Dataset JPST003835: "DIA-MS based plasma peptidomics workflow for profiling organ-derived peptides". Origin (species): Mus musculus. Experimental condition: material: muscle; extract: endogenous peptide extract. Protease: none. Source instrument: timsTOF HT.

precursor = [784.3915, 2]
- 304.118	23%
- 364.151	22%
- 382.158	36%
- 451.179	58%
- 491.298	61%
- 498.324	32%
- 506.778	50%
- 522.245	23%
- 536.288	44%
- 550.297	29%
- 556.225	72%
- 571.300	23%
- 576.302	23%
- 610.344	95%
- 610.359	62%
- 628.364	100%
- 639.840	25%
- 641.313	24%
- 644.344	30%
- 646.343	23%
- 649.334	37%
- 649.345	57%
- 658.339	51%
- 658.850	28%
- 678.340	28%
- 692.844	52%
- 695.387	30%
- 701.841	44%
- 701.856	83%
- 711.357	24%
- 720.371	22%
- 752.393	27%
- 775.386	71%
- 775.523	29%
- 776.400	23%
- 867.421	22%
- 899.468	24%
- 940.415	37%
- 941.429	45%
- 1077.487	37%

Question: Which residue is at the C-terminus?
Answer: Phenylalanine, written F.

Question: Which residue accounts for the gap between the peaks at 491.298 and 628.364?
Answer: Delta = 137.066; match: histidine (H) (residue mass 137.059).

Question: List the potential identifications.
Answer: FKSKHPSSISSESF
Confidence: very high

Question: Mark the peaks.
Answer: 382.158 is y3; 556.225 is y5; 940.415 is y9; 1077.487 is y10; 491.298 is b4; 628.364 is b5; 899.468 is b8; 506.778 is b9++; 550.297 is b10++; 658.339 is b12++; 701.856 is b13++; 364.151 is y3-H2O; 451.179 is y4-H2O; 610.344 is b5-H2O; 649.334 is b12-H2O++; 692.844 is b13-H2O++; 775.386 is prec-H2O++